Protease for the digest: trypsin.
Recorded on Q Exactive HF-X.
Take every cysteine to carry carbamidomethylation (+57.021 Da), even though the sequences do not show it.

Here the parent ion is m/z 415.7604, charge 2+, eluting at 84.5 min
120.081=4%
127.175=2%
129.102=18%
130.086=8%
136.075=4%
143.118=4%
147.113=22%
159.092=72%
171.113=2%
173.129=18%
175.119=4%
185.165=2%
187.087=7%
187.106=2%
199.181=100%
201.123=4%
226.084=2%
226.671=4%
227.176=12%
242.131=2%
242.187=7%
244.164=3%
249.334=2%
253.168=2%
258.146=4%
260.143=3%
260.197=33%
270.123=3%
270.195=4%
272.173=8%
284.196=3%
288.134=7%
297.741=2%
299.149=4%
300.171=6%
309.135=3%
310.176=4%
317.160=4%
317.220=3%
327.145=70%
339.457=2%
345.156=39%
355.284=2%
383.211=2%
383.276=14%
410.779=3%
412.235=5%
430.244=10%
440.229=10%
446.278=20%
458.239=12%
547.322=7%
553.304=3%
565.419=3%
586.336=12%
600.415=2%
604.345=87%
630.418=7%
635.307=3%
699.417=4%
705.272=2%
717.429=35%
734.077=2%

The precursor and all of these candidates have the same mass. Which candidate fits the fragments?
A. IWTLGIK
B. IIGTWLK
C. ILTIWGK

Option B: IIGTWLK. Tally of matched b and y ions: 5 for A, 8 for B and 4 for C.

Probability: 0.99
Identified fragments:
  129.102 y1-H2O+
  130.086 y1-NH3+
  143.118 internal IG-CO
  147.113 y1+
  159.092 imm W
  171.113 internal IG
  199.181 a2+
  227.176 b2+
  242.187 y2-H2O+
  260.197 y2+
  270.123 internal TW-H2O
  272.173 internal WL-CO
  284.196 b3+
  288.134 internal TW
  300.171 internal WL
  327.145 internal GTW-H2O
  345.156 internal GTW
  446.278 y3+
  458.239 internal IGTW
  547.322 y4+
  586.336 y5-H2O+
  604.345 y5+
  699.417 y6-H2O+
  717.429 y6+